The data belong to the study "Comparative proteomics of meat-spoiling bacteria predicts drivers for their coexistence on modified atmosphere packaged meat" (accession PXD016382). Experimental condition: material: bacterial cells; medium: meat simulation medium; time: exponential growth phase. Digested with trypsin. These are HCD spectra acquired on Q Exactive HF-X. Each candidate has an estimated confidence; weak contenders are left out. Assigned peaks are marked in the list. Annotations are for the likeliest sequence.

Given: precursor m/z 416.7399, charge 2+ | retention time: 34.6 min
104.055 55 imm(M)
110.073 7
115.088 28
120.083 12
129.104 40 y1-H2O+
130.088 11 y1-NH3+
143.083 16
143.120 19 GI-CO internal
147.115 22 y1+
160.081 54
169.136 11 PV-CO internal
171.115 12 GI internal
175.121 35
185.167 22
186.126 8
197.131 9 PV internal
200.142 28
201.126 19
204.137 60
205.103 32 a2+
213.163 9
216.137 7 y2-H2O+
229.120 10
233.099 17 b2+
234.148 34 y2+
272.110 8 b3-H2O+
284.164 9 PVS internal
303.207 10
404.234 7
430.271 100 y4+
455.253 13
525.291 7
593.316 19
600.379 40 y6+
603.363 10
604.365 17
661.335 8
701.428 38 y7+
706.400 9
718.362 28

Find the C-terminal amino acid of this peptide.
That is lysine (K).

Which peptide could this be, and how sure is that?
- MTGIPVSK | 99%

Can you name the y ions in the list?
y1, y2, y4, y6 and y7.